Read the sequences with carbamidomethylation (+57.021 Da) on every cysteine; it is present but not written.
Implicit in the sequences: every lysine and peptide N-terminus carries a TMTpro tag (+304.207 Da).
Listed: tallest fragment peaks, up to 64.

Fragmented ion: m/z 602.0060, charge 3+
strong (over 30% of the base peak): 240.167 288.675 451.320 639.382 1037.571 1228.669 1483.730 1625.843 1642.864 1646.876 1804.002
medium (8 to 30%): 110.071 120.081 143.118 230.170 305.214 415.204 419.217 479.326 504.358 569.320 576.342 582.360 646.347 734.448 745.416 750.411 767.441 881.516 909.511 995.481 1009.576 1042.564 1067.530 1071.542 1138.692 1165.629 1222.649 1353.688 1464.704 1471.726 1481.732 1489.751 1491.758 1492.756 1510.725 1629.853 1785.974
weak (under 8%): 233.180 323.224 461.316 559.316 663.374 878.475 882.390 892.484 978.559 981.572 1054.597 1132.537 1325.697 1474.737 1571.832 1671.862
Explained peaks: y1+ (451.320), y2+ (582.360), y3+ (639.382), y4+ (767.441), y6+ (1042.564), y8+ (1228.669), b1+ (461.316), b2+ (576.342), b2++ (288.675), b3+ (663.374), b5+ (909.511), b6+ (1037.571), b7+ (1165.629), b8+ (1222.649), b9+ (1353.688), y4-NH3+ (750.411), y5-NH3+ (878.475), b2-NH3+ (559.316), b3-NH3+ (646.347), b4-NH3+ (745.416), b5-NH3+ (892.484), a5+ (881.516), a6+ (1009.576), a9+ (1325.697), precursor+ (1804.002), Imm-F (120.081), whole tag (305.214)
Best match: RN[+0.9840]SVFQQGMK
Match probability: 99%
Also possible: n/a
PTMs: deamidation on N2 | Chemical formula: C66[13C]14H132N18[15N]4O22S | Monoisotopic mass: 1802.9958 Da | Cleavages seen: 9 of 9 | Measured neutral mass: 1802.996 Da | Residues whose order the peaks leave open: none

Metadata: The specimen is from Rattus norvegicus. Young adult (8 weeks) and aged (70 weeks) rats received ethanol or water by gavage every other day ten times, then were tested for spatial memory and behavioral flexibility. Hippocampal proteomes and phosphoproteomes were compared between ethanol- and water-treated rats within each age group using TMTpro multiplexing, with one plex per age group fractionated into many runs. Sample details: material: hippocampus; time: aged (70 weeks old at start); tmt mix: ethanol gavage and water gavage rats; fraction: 9. The protease here was trypsin. Spectrometer: Q Exactive HF.